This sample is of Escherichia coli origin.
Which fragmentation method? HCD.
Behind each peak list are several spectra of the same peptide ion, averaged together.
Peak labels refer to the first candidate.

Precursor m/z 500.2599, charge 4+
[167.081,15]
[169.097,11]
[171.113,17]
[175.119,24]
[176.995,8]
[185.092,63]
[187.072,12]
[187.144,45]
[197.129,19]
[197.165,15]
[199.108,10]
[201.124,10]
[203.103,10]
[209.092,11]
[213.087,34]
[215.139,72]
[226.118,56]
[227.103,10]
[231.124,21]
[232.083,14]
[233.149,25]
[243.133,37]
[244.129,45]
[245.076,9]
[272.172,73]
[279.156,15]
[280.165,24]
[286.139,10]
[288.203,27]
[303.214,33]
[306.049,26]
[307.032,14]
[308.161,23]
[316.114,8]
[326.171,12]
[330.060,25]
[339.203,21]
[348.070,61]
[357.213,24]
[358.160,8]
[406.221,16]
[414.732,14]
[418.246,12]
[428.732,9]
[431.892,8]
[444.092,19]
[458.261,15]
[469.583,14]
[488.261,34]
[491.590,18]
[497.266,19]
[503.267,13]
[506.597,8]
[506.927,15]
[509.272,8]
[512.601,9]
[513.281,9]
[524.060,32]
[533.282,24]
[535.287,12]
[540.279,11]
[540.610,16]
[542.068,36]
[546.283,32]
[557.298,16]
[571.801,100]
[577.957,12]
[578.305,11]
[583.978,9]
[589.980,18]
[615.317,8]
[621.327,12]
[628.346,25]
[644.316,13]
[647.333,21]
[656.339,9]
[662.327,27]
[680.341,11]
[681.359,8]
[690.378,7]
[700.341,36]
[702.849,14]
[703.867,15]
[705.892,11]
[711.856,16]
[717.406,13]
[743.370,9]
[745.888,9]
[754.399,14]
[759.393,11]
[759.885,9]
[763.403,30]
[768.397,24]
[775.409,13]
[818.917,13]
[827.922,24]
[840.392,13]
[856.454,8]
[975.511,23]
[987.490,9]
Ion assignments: [(233.149, "y2+"), (458.261, "y4+"), (621.327, "y5+"), (975.511, "y8+"), (488.261, "y8++"), (705.892, "y12++"), (763.403, "y13++"), (509.272, "y13+++"), (827.922, "y14++"), (589.980, "y15+++"), (215.139, "y2-H2O+"), (754.399, "y13-H2O++"), (818.917, "y14-H2O++"), (213.087, "b2-H2O+"), (326.171, "b3-H2O+"), (203.103, "a2+")]
Leading candidate: ETLEDAVKHPEKYPQLT, 99%
PTMs: none
Elemental formula: C89H140N22O30
Matched intensity: 18%
Protein match: Autonomous glycyl radical cofactor (grcA, P68066)
Protein positions: 81-97
Organism: Escherichia coli
Stretches of unproven order: E1-T2, A6-H9, P10-K12, P14-Q15, L16-T17